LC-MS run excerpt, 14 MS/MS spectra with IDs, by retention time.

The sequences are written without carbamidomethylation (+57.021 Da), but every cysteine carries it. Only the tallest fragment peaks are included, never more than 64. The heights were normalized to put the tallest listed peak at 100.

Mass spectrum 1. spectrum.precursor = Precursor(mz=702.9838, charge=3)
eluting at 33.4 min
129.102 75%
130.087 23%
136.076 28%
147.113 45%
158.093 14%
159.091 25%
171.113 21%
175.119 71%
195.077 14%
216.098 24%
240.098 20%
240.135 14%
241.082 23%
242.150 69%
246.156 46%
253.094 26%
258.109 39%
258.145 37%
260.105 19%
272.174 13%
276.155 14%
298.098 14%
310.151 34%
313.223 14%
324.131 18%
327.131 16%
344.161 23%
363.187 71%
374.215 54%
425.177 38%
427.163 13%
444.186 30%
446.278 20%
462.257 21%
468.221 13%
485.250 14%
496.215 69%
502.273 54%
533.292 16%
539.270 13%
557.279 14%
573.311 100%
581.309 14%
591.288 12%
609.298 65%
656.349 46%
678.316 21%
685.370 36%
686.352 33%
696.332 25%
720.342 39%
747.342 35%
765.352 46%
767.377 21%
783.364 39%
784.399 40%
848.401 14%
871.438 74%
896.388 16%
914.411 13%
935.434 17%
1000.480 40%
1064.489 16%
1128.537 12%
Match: TAHDALSSMQESQM[+15.9949]AQQAR at M+1, very high, 99%
Modifications: oxidation on M14
Matched intensity: 58%
Backbone bonds with an ion: 16 of 18
Interpreted peaks: {"y1-NH3": 158.093, "y1": 175.119, "int. SQ": 216.098, "int. QE-H2O": 240.098, "y2": 246.156, "int. HD": 253.094, "int. QE": 258.109, "int. MQ": 260.105, "b3": 310.151, "int. AHD": 324.131, "y3": 374.215, "b4": 425.177, "y8^2": 468.221, "y4-NH3": 485.250, "b5": 496.215, "y4": 502.273, "y5": 573.311, "a6": 581.309, "b6-H2O": 591.288, "b6": 609.298, "y6-CH4SO": 656.349, "b7-H2O": 678.316, "b7": 696.332, "y6": 720.342, "b8-H2O": 765.352, "b8": 783.364, "y7": 848.401, "y8-CH4SO": 871.438, "b9-H2O": 896.388, "b9": 914.411, "y8": 935.434, "y9-CH4SO": 1000.480, "y9": 1064.489, "y10-CH4SO": 1128.537}

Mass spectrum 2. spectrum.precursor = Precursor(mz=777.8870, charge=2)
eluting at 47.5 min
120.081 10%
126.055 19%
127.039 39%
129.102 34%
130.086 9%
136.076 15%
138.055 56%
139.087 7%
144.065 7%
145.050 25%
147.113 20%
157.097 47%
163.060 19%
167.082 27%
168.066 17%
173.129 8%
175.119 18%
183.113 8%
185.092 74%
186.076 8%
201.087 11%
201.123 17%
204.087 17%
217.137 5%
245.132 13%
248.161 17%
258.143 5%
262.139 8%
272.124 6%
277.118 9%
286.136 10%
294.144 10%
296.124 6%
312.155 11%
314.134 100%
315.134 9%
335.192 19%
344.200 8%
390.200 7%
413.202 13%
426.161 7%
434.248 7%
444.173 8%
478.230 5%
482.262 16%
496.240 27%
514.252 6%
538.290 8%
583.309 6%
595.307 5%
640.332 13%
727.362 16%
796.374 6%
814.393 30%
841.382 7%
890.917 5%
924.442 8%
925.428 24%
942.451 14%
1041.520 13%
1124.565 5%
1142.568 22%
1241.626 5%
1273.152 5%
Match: [+42.0106]-AAEVTVQSSGTFSTK, high, 85%
Modifications: acetylation on the N-terminus
Matched intensity: 62%
Backbone bonds with an ion: 13 of 14
Interpreted peaks: {"immonium F": 120.081, "y1-H2O": 129.102, "y1-NH3": 130.086, "y1": 147.113, "a2": 157.097, "b2-H2O": 167.082, "int. VT-CO": 173.129, "int. VT-H2O": 183.113, "b2": 185.092, "int. AE": 201.087, "int. VT": 201.123, "y2": 248.161, "a3": 286.136, "b3-H2O": 296.124, "b3": 314.134, "y3": 335.192, "b4": 413.202, "y4": 482.262, "b5-H2O": 496.240, "b5": 514.252, "y5": 583.309, "b6-H2O": 595.307, "y6": 640.332, "y7": 727.362, "y8": 814.393, "y9-H2O": 924.442, "y9-NH3": 925.428, "y9": 942.451, "y10": 1041.520, "y11-H2O": 1124.565, "y11": 1142.568, "y12": 1241.626}

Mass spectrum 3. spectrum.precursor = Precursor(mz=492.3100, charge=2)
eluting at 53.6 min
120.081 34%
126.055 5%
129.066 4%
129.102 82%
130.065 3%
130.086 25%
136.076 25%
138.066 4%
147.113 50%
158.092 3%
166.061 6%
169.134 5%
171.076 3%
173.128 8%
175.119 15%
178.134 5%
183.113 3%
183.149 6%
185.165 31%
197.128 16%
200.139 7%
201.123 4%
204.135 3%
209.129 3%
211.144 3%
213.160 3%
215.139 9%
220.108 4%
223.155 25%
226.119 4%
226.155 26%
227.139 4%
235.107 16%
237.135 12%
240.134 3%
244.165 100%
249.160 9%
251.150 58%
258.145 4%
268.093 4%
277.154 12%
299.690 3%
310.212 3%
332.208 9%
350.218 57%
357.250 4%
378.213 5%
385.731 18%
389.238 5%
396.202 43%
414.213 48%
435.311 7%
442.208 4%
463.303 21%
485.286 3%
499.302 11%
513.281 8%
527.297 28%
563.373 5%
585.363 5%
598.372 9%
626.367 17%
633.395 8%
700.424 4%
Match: LVHLYIPK at M+1, very high, 99%
Modifications: none
Matched intensity: 60%
Backbone bonds with an ion: 6 of 7
Interpreted peaks: {"y1-H2O": 129.102, "y1-NH3": 130.086, "immonium Y": 136.076, "y1": 147.113, "a2": 185.165, "b2": 213.160, "y2-H2O": 226.155, "y2-NH3": 227.139, "y2": 244.165, "b3-H2O": 332.208, "b3": 350.218, "y3": 357.250, "y6^2": 385.731, "int. HLY": 414.213, "a4": 435.311, "b4": 463.303, "int. VHLY": 513.281, "int. HLYI": 527.297, "a5": 598.372, "b5": 626.367, "y5": 633.395}

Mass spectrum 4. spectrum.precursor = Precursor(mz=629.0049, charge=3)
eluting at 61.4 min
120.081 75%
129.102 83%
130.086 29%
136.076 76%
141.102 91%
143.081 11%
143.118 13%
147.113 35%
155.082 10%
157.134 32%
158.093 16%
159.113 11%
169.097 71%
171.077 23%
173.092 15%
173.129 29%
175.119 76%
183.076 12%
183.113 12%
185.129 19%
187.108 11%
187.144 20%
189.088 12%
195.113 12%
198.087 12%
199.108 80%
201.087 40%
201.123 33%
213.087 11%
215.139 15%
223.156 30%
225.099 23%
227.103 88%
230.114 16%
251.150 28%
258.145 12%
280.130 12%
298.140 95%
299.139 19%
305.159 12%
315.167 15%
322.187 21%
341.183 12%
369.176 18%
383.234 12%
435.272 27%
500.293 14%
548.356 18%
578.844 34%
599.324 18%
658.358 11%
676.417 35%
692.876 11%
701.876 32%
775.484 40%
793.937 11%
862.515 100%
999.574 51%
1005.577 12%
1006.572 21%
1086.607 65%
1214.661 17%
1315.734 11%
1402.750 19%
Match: APEAISTQSHSVQILFR at M+1, very high, 99%
Modifications: none
Matched intensity: 74%
Backbone bonds with an ion: 15 of 16
Interpreted peaks: {"immonium F": 120.081, "a2": 141.102, "int. AI-CO": 157.134, "y1-NH3": 158.093, "int. SV-CO": 159.113, "b2": 169.097, "int. ST-H2O": 171.077, "int. EA-CO": 173.092, "int. IS-CO": 173.129, "y1": 175.119, "int. EA-H2O": 183.076, "int. IS-H2O": 183.113, "int. AI": 185.129, "int. SV": 187.108, "int. ST": 189.088, "int. PE-CO": 199.108, "int. EA": 201.087, "int. IS": 201.123, "int. SH": 225.099, "int. PE": 227.103, "int. TQ": 230.114, "b3-H2O": 280.130, "b3": 298.140, "y2-NH3": 305.159, "int. SVQ": 315.167, "y2": 322.187, "a4": 341.183, "b4": 369.176, "y3": 435.272, "y8^2": 500.293, "y4": 548.356, "y10-NH3^2": 599.324, "y11^2": 658.358, "y5": 676.417, "y12-H2O^2": 692.876, "y12^2": 701.876, "y6": 775.484, "y14^2": 793.937, "y7": 862.515, "y8": 999.574, "y9": 1086.607, "y10": 1214.661, "y12": 1402.750}

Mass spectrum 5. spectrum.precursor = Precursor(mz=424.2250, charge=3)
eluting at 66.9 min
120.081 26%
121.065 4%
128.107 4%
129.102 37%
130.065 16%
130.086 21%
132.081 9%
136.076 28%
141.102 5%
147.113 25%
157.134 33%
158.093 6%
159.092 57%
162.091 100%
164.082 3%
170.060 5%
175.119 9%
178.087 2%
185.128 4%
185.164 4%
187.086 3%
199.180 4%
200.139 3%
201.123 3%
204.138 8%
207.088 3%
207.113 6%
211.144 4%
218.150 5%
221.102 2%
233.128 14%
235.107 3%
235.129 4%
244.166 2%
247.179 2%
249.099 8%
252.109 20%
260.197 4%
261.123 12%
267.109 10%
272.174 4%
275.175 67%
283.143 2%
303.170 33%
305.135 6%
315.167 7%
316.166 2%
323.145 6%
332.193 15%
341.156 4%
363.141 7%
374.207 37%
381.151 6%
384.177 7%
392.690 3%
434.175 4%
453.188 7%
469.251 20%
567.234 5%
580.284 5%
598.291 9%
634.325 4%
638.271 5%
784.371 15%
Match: [+26.0157]-IYAIWEHNAK, high, 90%
Modifications: an acetaldehyde adduct on the N-terminus
Matched intensity: 65%
Backbone bonds with an ion: 8 of 9
Interpreted peaks: {"y1-H2O": 129.102, "y1-NH3": 130.086, "immonium Y": 136.076, "y1": 147.113, "int. AI-CO": 157.134, "immonium W": 159.092, "int. AI": 185.128, "y2-H2O": 200.139, "y2-NH3": 201.123, "int. YA-CO": 207.113, "y2": 218.150, "int. YA": 235.107, "y4^2": 235.129, "int. EH-H2O": 249.099, "int. HN": 252.109, "int. EH": 267.109, "a2": 275.175, "b2": 303.170, "y3-NH3": 315.167, "int. HNA": 323.145, "y3": 332.193, "int. EHN-H2O": 363.141, "b3": 374.207, "int. EHN": 381.151, "y6-NH3^2": 384.177, "y6^2": 392.690, "int. WEH": 453.188, "y4": 469.251, "int. WEHN": 567.234, "y5-H2O": 580.284, "y5": 598.291, "y6": 784.371}

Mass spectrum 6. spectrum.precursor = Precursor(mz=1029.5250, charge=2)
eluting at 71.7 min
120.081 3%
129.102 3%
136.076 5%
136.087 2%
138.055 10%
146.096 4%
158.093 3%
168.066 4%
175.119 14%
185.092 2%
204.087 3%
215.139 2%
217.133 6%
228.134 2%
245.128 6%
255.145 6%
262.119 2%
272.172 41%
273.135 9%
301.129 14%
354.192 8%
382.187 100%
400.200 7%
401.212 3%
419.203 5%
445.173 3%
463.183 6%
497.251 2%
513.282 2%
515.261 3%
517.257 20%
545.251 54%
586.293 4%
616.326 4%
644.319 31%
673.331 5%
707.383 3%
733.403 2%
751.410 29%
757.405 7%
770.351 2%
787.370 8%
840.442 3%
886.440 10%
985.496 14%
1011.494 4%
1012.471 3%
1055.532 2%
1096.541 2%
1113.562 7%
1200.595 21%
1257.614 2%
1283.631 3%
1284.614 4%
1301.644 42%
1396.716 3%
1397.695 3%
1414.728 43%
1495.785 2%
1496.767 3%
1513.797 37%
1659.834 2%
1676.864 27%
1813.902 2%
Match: [+26.0157]-FAHYVITSQVVNSANEPR, high, 90%
Modifications: an acetaldehyde adduct on the N-terminus
Matched intensity: 88%
Backbone bonds with an ion: 16 of 17
Interpreted peaks: {"immonium F": 120.081, "immonium Y": 136.076, "a1": 146.096, "y1-NH3": 158.093, "y1": 175.119, "int. IT": 215.139, "a2": 217.133, "int. QV": 228.134, "b2": 245.128, "y2-NH3": 255.145, "y2": 272.172, "int. HY-CO": 273.135, "int. HY": 301.129, "a3": 354.192, "b3": 382.187, "int. HYV": 400.200, "y3": 401.212, "y4-H2O": 497.251, "int. HYVI": 513.282, "y4": 515.261, "a4": 517.257, "b4": 545.251, "y5": 586.293, "a5": 616.326, "b5": 644.319, "y6": 673.331, "b6": 757.405, "y7-NH3": 770.351, "y7": 787.370, "b7-H2O": 840.442, "y8": 886.440, "y9": 985.496, "b9-H2O": 1055.532, "y10-NH3": 1096.541, "y10": 1113.562, "y11": 1200.595, "y12-H2O": 1283.631, "y12-NH3": 1284.614, "y12": 1301.644, "y13-H2O": 1396.716, "y13-NH3": 1397.695, "y13": 1414.728, "y14-H2O": 1495.785, "y14-NH3": 1496.767, "y14": 1513.797, "y15-NH3": 1659.834, "y15": 1676.864, "y16": 1813.902}

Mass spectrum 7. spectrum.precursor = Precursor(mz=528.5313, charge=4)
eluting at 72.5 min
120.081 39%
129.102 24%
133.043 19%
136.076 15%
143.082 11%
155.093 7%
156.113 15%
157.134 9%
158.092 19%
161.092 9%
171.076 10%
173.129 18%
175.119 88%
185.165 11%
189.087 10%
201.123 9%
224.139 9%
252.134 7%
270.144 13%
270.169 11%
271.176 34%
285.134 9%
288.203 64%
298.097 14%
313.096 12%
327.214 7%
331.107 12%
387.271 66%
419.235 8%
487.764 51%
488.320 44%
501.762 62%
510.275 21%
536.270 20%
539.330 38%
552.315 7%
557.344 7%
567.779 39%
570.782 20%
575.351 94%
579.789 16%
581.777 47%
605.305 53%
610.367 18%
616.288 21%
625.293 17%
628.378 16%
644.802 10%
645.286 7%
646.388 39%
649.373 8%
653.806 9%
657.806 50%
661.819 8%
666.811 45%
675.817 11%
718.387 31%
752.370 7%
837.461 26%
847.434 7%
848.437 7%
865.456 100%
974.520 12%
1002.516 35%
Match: LGRYDLFHCSTLASTVLR at M+2, very high, 99%
Modifications: only the fixed ones
Matched intensity: 69%
Backbone bonds with an ion: 14 of 17
Interpreted peaks: {"immonium F": 120.081, "immonium C(cam)": 133.043, "immonium Y": 136.076, "y1-NH3": 158.092, "int. ST-CO": 161.092, "int. ST-H2O": 171.076, "int. TV-CO": 173.129, "y1": 175.119, "int. ST": 189.087, "int. TV": 201.123, "y2-NH3": 271.176, "int. FH": 285.134, "y2": 288.203, "int. HC": 298.097, "b3": 327.214, "y3": 387.271, "y4": 488.320, "b8^2": 501.762, "y5-H2O": 557.344, "y5": 575.351, "b9^2": 581.777, "b5": 605.305, "b10-H2O^2": 616.288, "b10^2": 625.293, "y6-H2O": 628.378, "y6": 646.388, "b11-H2O^2": 666.811, "b11^2": 675.817, "b6": 718.387, "a7": 837.461, "b7-NH3": 848.437, "b7": 865.456, "a8": 974.520, "b8": 1002.516}

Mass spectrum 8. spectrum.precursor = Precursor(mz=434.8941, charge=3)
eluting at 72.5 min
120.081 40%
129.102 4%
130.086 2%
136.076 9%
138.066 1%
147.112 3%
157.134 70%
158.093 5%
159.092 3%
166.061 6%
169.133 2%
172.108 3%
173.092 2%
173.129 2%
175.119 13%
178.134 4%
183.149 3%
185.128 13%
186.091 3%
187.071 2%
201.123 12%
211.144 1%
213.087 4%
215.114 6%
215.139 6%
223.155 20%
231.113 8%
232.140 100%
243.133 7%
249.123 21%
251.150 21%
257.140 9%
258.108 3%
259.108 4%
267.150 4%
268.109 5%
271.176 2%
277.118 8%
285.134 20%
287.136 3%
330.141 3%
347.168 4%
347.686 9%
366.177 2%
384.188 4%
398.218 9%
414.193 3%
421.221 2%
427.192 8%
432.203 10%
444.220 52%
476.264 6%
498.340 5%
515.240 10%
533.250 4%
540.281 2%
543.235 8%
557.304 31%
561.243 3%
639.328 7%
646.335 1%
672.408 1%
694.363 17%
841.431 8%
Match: ALEFFHLPDGR at M+1, very high, 99%
Modifications: none
Matched intensity: 80%
Backbone bonds with an ion: 8 of 10
Interpreted peaks: {"immonium F": 120.081, "a2": 157.134, "y1-NH3": 158.093, "y1": 175.119, "int. LP-CO": 183.149, "b2": 185.128, "int. LP": 211.144, "int. PD": 213.087, "y2-NH3": 215.114, "int. LE-CO": 215.139, "int. HL-CO": 223.155, "y2": 232.140, "int. LE": 243.133, "int. EF-CO": 249.123, "int. HL": 251.150, "int. FH-CO": 257.140, "int. EF-H2O": 259.108, "int. EF": 277.118, "int. FH": 285.134, "y3-NH3": 330.141, "y3": 347.168, "y6^2": 347.686, "int. FHL": 398.218, "y7^2": 421.221, "y4-NH3": 427.192, "int. FFH": 432.203, "y4": 444.220, "y5-NH3": 540.281, "y5": 557.304, "int. EFFH": 561.243, "y6": 694.363, "y7": 841.431}

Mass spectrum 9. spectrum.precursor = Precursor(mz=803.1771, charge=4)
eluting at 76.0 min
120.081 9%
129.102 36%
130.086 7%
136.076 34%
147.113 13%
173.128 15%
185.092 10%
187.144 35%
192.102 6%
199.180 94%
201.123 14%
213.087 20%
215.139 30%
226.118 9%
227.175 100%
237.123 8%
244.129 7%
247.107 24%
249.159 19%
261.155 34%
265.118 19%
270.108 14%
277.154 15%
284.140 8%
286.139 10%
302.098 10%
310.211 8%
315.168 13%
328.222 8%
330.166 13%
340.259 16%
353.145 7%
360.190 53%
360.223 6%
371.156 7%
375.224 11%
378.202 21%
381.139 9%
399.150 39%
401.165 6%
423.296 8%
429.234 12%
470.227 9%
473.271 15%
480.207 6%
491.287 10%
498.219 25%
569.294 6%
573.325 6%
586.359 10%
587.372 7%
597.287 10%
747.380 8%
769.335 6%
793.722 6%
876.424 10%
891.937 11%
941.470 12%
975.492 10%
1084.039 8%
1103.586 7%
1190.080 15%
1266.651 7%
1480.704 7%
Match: LLIYTILPDGEVVGDSEKYKVENCLVNK at M+1, very high, 99%
Modifications: only the fixed ones
Matched intensity: 63%
Backbone bonds with an ion: 14 of 27
Interpreted peaks: {"y1-H2O": 129.102, "y1-NH3": 130.086, "immonium Y": 136.076, "y1": 147.113, "a2": 199.180, "b2": 227.175, "y2-NH3": 244.129, "y2": 261.155, "int. PDG": 270.108, "int. GEV": 286.139, "int. DGE": 302.098, "int. TIL-H2O": 310.211, "int. TIL": 328.222, "b3": 340.259, "int. IYT-H2O": 360.190, "y3": 360.223, "int. IYT": 378.202, "int. PDGE": 399.150, "int. DGEV": 401.165, "int. LIYT": 491.287, "int. PDGEV": 498.219, "b5-H2O": 586.359, "int. PDGEVV": 597.287, "y6": 747.380, "y21^3": 793.722, "y7": 876.424, "y15^2": 891.937, "y16^2": 941.470, "y8": 975.492, "y19^2": 1084.039, "y9": 1103.586, "y21^2": 1190.080, "y10": 1266.651}

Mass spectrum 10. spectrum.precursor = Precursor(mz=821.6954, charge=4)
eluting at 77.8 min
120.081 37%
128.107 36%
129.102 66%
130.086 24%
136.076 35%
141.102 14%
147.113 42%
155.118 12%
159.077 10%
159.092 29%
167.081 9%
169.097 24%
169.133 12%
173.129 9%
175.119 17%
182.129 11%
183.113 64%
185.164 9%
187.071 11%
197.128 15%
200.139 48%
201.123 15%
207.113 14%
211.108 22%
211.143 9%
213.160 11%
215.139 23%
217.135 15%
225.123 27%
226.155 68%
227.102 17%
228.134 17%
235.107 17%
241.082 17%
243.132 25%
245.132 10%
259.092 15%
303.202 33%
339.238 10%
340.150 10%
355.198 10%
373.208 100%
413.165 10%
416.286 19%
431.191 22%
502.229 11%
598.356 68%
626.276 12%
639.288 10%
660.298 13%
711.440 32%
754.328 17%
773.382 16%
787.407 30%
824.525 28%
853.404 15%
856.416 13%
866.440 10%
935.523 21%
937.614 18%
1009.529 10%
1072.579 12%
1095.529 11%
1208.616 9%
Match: QVEEGTQVLELPFKGDDITM[+15.9949]VLILPKPEK at M+1, high, 90%
Modifications: oxidation on M20
Matched intensity: 42%
Backbone bonds with an ion: 7 of 28
Interpreted peaks: {"immonium F": 120.081, "y1-H2O": 129.102, "y1-NH3": 130.086, "y1": 147.113, "a2": 200.139, "b2-NH3": 211.108, "b2": 228.134, "int. LPK": 339.238, "b3-NH3": 340.150, "y3-H2O": 355.198, "y3": 373.208, "y5": 598.356, "b6-H2O": 626.276, "int. PFKGDD": 660.298, "y6": 711.440, "y7": 824.525, "b8-H2O": 853.404, "y8": 937.614, "b10-H2O": 1095.529, "b11-H2O": 1208.616}

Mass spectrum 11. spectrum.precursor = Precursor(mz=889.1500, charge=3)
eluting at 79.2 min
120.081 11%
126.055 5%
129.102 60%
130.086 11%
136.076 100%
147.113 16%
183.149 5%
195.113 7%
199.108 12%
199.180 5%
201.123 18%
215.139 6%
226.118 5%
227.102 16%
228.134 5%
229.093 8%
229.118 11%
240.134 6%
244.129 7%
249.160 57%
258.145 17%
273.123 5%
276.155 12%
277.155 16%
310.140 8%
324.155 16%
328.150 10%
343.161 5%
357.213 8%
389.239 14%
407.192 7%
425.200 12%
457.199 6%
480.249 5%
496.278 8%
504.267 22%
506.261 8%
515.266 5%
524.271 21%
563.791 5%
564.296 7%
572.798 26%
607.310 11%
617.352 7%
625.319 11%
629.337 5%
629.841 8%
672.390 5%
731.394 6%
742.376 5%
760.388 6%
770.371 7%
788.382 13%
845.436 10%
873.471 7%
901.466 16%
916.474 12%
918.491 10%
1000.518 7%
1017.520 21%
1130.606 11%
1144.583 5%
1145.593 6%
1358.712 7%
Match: YLPPETVTYLKDILTANNIDIEK at M+2, very high, 99%
Modifications: none
Matched intensity: 74%
Backbone bonds with an ion: 13 of 22
Interpreted peaks: {"y1-H2O": 129.102, "y1-NH3": 130.086, "immonium Y": 136.076, "y1": 147.113, "int. PP": 195.113, "int. PE-CO": 199.108, "int. TV": 201.123, "int. LT": 215.139, "int. PE": 227.102, "int. NI": 228.134, "int. NN": 229.093, "int. DI": 229.118, "int. KD": 244.129, "a2": 249.160, "y2-H2O": 258.145, "y2": 276.155, "b2": 277.155, "int. PET-H2O": 310.140, "int. PPE": 324.155, "int. PET": 328.150, "int. NID": 343.161, "int. LKD": 357.213, "y3": 389.239, "int. PPET": 425.200, "y4": 504.267, "int. PPETV": 524.271, "y5": 617.352, "int. PPETVT": 625.319, "y6": 731.394, "y7": 845.436, "y15-NH3^2": 873.471, "b8": 901.466, "y8": 916.474, "y9": 1017.520, "y10": 1130.606, "y12": 1358.712}

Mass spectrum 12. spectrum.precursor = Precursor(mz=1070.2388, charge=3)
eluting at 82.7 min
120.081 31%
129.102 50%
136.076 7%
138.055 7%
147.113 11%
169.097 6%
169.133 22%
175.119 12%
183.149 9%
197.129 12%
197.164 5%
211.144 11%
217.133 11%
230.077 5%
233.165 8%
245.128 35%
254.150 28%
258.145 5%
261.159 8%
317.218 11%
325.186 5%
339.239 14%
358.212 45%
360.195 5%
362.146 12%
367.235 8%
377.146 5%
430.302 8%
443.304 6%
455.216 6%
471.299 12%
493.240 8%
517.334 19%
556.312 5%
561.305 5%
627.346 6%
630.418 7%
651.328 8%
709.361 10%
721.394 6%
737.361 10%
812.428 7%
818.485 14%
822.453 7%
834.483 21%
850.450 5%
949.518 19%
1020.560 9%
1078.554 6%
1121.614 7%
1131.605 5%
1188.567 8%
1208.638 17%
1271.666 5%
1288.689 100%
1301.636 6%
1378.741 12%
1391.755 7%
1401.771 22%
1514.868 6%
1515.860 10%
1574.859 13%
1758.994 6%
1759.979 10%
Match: ALKDQANAFDNIFIAPVGISTAMGMISLGLK at M+2, very high, 99%
Modifications: none
Matched intensity: 40%
Backbone bonds with an ion: 18 of 30
Interpreted peaks: {"immonium F": 120.081, "y1-H2O": 129.102, "y1": 147.113, "int. PVG": 254.150, "int. GIS": 258.145, "y3": 317.218, "int. APVG": 325.186, "int. PVGI": 367.235, "int. FDN": 377.146, "y4": 430.302, "y5": 517.334, "b5": 556.312, "y11^2": 561.305, "b6": 627.346, "y6": 630.418, "b12^2": 651.328, "b8": 812.428, "y8": 818.485, "y9": 949.518, "y10": 1020.560, "y11": 1121.614, "b11": 1188.567, "y12": 1208.638, "b12": 1301.636, "y14": 1378.741, "y16": 1574.859, "y18": 1758.994}

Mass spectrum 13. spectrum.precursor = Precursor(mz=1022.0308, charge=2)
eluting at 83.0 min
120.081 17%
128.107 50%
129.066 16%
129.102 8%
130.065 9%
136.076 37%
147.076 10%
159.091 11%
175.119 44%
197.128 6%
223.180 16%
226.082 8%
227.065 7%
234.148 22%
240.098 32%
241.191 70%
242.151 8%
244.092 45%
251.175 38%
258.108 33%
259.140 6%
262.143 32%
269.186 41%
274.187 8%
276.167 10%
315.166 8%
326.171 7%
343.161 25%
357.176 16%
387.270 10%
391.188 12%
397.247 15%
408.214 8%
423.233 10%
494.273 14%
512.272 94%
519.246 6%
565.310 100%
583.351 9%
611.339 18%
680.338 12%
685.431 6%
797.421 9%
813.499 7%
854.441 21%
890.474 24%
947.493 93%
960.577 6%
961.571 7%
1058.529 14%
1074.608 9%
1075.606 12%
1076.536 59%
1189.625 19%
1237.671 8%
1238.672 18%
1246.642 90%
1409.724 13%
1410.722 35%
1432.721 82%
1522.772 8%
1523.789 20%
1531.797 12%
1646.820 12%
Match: [+42.0106]-LIQDVWGIEGPIDAAFTR, high, 85%
Modifications: acetylation on the N-terminus
Matched intensity: 73%
Backbone bonds with an ion: 15 of 17
Interpreted peaks: {"immonium F": 120.081, "a1": 128.107, "immonium W": 159.091, "y1": 175.119, "a2": 241.191, "int. IQ": 242.151, "int. QD": 244.092, "b2-H2O": 251.175, "int. DAA": 258.108, "y2-NH3": 259.140, "b2": 269.186, "y2": 276.167, "int. PID": 326.171, "int. QDV": 343.161, "int. IQD": 357.176, "b3": 397.247, "y3": 423.233, "y4": 494.273, "b4": 512.272, "y5": 565.310, "b5": 611.339, "y6": 680.338, "b6": 797.421, "b7": 854.441, "y8": 890.474, "y9": 947.493, "y10-H2O": 1058.529, "y10": 1076.536, "y11": 1189.625, "y12": 1246.642, "y13": 1432.721, "y14": 1531.797, "y15": 1646.820}

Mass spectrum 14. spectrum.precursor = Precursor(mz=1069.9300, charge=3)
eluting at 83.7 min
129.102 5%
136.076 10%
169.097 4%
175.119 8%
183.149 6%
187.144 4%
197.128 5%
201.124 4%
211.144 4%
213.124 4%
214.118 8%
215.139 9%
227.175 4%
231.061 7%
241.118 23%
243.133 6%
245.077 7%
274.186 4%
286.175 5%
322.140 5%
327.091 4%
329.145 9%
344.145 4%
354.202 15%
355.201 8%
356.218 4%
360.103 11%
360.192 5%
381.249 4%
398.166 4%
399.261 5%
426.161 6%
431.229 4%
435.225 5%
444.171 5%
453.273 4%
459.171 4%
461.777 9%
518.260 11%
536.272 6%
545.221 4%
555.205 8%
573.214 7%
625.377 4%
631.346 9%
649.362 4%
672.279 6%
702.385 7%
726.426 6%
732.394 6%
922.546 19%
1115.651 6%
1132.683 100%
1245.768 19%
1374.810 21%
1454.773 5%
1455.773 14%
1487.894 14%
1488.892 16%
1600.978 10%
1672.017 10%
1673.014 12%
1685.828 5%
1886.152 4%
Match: GGVDDEVTLSAYITIALLEIPLPVTHTIVR at M+2, very high, 99%
Modifications: none
Matched intensity: 76%
Backbone bonds with an ion: 17 of 29
Interpreted peaks: {"immonium Y": 136.076, "y1": 175.119, "int. IP-CO": 183.149, "int. TL-CO": 187.144, "int. PV": 197.128, "int. VT": 201.124, "int. IP": 211.144, "b3": 214.118, "int. TL": 215.139, "int. LL": 227.175, "int. DD": 231.061, "int. LE": 243.133, "int. DE": 245.077, "y2": 274.186, "int. TIA": 286.175, "int. SAY": 322.140, "b4": 329.145, "int. DEV": 344.145, "y6-NH3^2": 355.201, "int. LLE": 356.218, "int. DDE": 360.103, "int. ITIA": 399.261, "b5-H2O": 426.161, "int. LSAY": 435.225, "b5": 444.171, "int. LEIP": 453.273, "int. VDDE": 459.171, "y8^2": 461.777, "a6": 545.221, "b6-H2O": 555.205, "b6": 573.214, "y5": 625.377, "b7": 672.279, "y6": 726.426, "y8": 922.546, "y10-NH3": 1115.651, "y10": 1132.683, "y11": 1245.768, "y12": 1374.810, "y13": 1487.894, "y13 iso1": 1488.892, "y14": 1600.978, "y15": 1672.017, "y15 iso1": 1673.014, "y17": 1886.152}

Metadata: Enzymatic digestion was performed using trypsin. Analysis was carried out on Q Exactive.